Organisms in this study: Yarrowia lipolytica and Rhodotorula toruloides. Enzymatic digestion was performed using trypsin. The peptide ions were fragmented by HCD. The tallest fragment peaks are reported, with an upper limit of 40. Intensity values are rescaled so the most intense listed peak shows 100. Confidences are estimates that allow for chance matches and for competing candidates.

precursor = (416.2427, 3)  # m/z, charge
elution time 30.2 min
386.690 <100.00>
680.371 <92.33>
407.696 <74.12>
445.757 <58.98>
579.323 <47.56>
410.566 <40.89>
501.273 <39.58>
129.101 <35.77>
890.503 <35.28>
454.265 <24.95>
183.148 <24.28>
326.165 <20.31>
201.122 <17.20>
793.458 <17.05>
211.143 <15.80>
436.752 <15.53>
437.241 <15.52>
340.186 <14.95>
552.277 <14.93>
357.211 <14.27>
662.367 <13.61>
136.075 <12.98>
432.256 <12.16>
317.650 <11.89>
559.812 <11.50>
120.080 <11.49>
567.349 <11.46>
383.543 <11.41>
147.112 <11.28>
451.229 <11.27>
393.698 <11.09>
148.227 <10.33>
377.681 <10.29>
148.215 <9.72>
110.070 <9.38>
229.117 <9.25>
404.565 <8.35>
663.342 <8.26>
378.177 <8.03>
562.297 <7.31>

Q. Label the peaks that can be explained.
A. 147.112 = y1 +K, 432.256 = y3 +RE, 579.323 = y4 +F, 680.371 = y5 +T, 793.458 = y6 +L, 890.503 = y7 +P, 445.757 = y7++, 559.812 = y9++ +VE, 357.211 = b3 +KVE, 454.265 = b4 +P, 567.349 = b5 +L, 129.101 = y1-H2O, 562.297 = y4-NH3, 662.367 = y5-H2O, 663.342 = y5-NH3, 436.752 = y7-H2O++, 501.273 = y8-H2O++, 211.143 = b2-NH3, 340.186 = b3-NH3, 437.241 = b4-NH3, 410.566 = p-NH3+++, 201.122 = internal-VE-CO, 229.117 = internal-VE, 120.080 = imm. F

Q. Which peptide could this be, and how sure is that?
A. KVEPLTFREK
Chance of being right: 0.99

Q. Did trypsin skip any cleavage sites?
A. The enzyme failed to cut after K1 and R8, giving a count of 2.

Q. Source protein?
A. Ribosome 60S biogenesis N-terminal-domain containing protein (FGENESH: predicted gene_10.291, A0A0K3CKV2, Rhodotorula toruloides), residues 1572 to 1581; the same sequence is also encoded elsewhere (other genes: 1).

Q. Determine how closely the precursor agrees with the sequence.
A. That is an error of -1.5 ppm, since the calculated m/z is 416.2433.

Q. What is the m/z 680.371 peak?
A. m/z 680.371, ion y5, the last 5 residues (TFREK), charge 1+.